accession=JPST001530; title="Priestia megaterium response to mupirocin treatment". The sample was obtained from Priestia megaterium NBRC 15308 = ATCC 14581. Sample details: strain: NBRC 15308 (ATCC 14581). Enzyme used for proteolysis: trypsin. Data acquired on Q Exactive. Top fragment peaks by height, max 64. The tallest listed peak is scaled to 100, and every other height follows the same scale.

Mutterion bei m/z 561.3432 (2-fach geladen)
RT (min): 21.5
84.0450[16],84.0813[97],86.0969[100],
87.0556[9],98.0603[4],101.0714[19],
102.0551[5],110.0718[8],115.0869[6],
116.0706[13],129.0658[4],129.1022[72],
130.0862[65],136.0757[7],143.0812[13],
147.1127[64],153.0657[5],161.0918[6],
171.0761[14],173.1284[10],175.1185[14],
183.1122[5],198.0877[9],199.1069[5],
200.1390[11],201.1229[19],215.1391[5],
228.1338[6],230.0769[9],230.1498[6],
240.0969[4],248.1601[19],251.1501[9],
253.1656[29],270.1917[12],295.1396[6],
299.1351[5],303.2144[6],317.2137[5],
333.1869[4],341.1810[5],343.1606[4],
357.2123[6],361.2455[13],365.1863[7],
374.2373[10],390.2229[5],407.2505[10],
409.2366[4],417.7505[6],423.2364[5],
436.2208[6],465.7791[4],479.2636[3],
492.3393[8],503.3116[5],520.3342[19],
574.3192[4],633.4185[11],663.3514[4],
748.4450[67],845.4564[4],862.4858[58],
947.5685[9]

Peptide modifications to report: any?
None to report.

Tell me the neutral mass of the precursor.
1120.672 Da, the result of (m/z minus 1.00728) times 2.

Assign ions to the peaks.
147.1127 = y1+ +K, 374.2373 = y3+ +NI, 270.1917 = b2+ +IR, 407.2505 = b3+ +H, 520.3342 = b4+ +L, 633.4185 = b5+ +L, 317.2137 = b5++, 748.4450 = b6+ +D, 862.4858 = b7+ +N, 129.1022 = y1-H2O+, 130.0862 = y1-NH3+, 357.2123 = y3-NH3+, 253.1656 = b2-NH3+, 390.2229 = b3-NH3+, 503.3116 = b4-NH3+, 845.4564 = b7-NH3+, 423.2364 = b7-NH3++, 492.3393 = a4+, 200.1390 = int. NI-CO, 228.1338 = int. NI, 230.0769 = int. DN, 251.1501 = int. HL, 343.1606 = int. LDN, 479.2636 = int. HLLD, 84.0813 = Imm-K-NH3, 86.0969 = Imm-L/I, 87.0556 = Imm-N, 110.0718 = Imm-H

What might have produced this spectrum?
IRHLLDNIK
Est. probability: 0.99
Alternatives: none

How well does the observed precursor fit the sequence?
Theoretical m/z = 561.3431, thus error = +0.2 ppm.

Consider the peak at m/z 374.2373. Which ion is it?
The identity of the m/z 374.2373 peak is y3+: the last 3 residues (NIK), charge 1+.

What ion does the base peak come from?
The peak at m/z 86.0969 is the ion Imm-L/I, which here means the immonium ion of leucine or isoleucine.